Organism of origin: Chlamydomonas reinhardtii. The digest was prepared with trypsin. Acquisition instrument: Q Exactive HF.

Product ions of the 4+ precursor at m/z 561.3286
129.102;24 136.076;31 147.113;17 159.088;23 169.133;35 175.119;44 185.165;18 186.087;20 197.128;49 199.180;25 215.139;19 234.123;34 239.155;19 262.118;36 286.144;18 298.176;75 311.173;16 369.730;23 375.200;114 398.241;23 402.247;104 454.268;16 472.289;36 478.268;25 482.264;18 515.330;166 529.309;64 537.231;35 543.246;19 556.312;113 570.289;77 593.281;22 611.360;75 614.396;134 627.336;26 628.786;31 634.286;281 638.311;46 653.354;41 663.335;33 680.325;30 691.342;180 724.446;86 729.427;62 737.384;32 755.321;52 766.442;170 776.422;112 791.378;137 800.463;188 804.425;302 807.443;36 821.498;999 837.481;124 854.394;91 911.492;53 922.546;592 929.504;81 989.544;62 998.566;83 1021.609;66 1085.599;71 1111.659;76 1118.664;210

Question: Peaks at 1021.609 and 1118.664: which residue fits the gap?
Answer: The two peaks differ by 97.055; this matches proline (P), residue mass 97.053.

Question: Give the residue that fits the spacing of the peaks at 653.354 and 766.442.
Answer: The difference is 113.088, which corresponds to leucine or isoleucine (L/I), residue mass 113.084.

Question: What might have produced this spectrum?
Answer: ANLKEPLATSVPVTPLGRPGPK
Posterior probability: 0.99
Also possible: none found

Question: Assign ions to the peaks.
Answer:
m/z 129.102: y1-H2O
m/z 147.113: y1
m/z 169.133: int. VP-CO
m/z 186.087: b2
m/z 197.128: int. VP
m/z 298.176: int. PVT
m/z 398.241: y4
m/z 556.312: b5
m/z 611.360: y6
m/z 653.354: b6
m/z 724.446: y7
m/z 766.442: b7
m/z 821.498: y8
m/z 837.481: b8
m/z 922.546: y9
m/z 1021.609: y10
m/z 1118.664: y11
Probable co-eluting peptide: LIADNAGVEGEVIVQR [z=3] - y1 175.119, y3 402.247, y4 515.330, y5 614.396, y7 800.463, y8 929.504, y10 1085.599